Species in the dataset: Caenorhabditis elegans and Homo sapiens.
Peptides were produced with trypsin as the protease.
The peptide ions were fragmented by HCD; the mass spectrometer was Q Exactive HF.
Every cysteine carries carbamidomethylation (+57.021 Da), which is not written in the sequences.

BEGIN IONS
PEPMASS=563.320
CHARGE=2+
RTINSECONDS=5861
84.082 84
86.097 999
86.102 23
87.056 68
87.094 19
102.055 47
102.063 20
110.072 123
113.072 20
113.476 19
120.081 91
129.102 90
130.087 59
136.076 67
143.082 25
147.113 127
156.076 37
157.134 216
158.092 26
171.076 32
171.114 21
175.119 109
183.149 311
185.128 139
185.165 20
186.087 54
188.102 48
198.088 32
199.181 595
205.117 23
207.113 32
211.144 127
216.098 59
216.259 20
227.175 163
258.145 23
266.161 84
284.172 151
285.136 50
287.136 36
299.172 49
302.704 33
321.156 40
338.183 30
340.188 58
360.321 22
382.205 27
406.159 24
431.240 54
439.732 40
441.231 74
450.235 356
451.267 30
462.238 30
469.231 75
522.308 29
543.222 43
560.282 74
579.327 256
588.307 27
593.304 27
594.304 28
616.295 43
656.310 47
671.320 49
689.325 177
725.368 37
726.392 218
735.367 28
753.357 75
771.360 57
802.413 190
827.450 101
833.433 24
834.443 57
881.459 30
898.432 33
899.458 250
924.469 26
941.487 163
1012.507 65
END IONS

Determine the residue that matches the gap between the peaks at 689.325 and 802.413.
The separation is 113.088, consistent with leucine or isoleucine (L/I) at residue mass 113.084.

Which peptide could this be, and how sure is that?
LLPLEEFHK
ID confidence: 99%
Other possibilities: none in contention

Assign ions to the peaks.
86.097: immonium L/I | 199.181: a2 | 450.235: y7²⁺ | 183.149: LP-CO internal | 899.458: y7 | 802.413: y6 | 689.325: y5 | 227.175: b2 | 284.172: y2 | 211.144: LP internal | 147.113: y1 | 110.072: immonium H | 120.081: immonium F | 129.102: y1-H2O | 84.082: immonium K-NH3 | 266.161: y2-H2O | 753.357: PLEEFH internal | 469.231: PLEE internal | 560.282: y4 | 441.231: y7-H2O²⁺ | 130.087: y1-NH3 | 340.188: PLE internal | 431.240: y3 | 285.136: FH internal | 671.320: y5-H2O | 102.055: immonium E | 543.222: EEFH internal | 616.295: PLEEF internal | 881.459: y7-H2O | 406.159: EEF internal
Looks chimeric with: LANTFGALYR/2 at m/z 563.31, with 175.119: y1 | 185.128: b2 | 299.172: b3 | 338.183: y2 | 451.267: y3 | 579.327: y5 | 726.392: y6 | 941.487: y8